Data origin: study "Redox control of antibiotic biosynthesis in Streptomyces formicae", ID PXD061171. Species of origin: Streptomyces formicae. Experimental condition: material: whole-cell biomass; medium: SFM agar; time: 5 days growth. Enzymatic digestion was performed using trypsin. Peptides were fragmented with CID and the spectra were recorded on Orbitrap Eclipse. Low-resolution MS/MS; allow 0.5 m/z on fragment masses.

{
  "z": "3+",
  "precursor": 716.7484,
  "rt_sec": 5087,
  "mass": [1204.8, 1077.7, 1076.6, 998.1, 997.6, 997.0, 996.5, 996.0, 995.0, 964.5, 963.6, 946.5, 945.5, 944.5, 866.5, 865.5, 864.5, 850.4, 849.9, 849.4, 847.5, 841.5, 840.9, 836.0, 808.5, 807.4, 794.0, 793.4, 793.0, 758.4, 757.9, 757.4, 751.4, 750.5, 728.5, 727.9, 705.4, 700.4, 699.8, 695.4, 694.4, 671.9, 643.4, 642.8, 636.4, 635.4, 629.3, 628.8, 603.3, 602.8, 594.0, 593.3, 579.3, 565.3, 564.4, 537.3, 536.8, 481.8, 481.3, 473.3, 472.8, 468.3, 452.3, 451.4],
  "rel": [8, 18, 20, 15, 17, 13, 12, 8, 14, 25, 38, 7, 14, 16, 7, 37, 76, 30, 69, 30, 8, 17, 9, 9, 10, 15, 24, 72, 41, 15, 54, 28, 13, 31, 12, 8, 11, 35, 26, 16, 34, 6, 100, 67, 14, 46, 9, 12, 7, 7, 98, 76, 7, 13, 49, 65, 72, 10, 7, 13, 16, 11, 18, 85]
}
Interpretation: (+304.21)-YPELHQLVNDALK(+304.21) 0.99
Mods: a TMTpro tag on the N-terminus and a TMTpro tag on K13; Calculated mass: 2147.2236 Da; Precursor mass error: -0.1 ppm; Intensity explained: 56%; Observed mass: 2147.223 Da; Stretches of unproven order: P2-E3
Assignments: 451.4 is y1 +K(+304.21), 564.4 is y2 +L, 635.4 is y3 +A, 750.5 is y4 +D, 864.5 is y5 +N, 963.6 is y6 +V, 1076.6 is y7 +L, 1204.8 is y8 +Q, 603.3 is y8^2, 727.9 is y10^2 +LH, 468.3 is b1 +(+304.21)-Y, 694.4 is b3 +PE, 807.4 is b4 +L, 944.5 is b5 +H, 472.8 is b5^2, 536.8 is b6^2 +Q, 593.3 is b7^2 +L, 642.8 is b8^2 +V, 699.8 is b9^2 +N, 757.9 is b10^2 +D, 849.9 is b12^2 +AL, 847.5 is y5-NH3, 793.0 is b11^2 or y11^2, 452.3 is y1 isotope, 636.4 is y3 isotope, 695.4 is b3 isotope, 751.4 is y4 isotope, 865.5 is y5 isotope, 964.5 is y6 isotope